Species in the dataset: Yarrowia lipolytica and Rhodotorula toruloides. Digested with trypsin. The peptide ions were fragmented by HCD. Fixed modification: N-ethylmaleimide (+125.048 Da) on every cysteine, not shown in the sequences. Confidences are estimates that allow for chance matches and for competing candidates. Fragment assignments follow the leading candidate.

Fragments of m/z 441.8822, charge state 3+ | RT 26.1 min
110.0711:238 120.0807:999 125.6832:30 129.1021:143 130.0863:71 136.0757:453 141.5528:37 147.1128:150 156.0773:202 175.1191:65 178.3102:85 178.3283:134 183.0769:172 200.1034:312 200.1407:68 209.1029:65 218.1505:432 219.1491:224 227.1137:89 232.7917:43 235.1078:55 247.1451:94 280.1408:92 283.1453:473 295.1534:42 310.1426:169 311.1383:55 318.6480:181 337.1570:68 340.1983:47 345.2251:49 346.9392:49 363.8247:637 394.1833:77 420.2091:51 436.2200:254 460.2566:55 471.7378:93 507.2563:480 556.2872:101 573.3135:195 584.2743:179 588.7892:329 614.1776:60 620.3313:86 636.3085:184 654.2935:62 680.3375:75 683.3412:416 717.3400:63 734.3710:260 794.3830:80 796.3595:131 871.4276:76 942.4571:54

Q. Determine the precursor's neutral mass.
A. First m/z − 1.00728, then × 3: 1322.625 Da.

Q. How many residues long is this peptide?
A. It contains 12 residues.

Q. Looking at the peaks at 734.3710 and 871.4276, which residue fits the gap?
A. Here the gap is 137.0566, a match for histidine (H) with its residue mass of 137.0589.

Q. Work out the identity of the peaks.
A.
m/z 110.0711: Imm-H
m/z 120.0807: Imm-F
m/z 129.1021: y1-H2O
m/z 130.0863: y1-NH3
m/z 136.0757: Imm-Y
m/z 147.1128: y1
m/z 200.1407: y2-H2O
m/z 209.1029: internal AH
m/z 218.1505: y2
m/z 235.1078: internal YA
m/z 280.1408: internal AAH
m/z 283.1453: a2
m/z 311.1383: b2
m/z 394.1833: internal AAHN
m/z 420.2091: y4
m/z 436.2200: y8²⁺
m/z 471.7378: y9²⁺
m/z 507.2563: y10²⁺
m/z 588.7892: y11²⁺
m/z 620.3313: y6
m/z 717.3400: y7-NH3
m/z 734.3710: y7
m/z 871.4276: y8
m/z 942.4571: y9

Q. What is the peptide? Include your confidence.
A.
#1 FYAAHNISSDAK	0.99

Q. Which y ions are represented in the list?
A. y1, y2, y4, y6, y7, y8, y9, y10 and y11.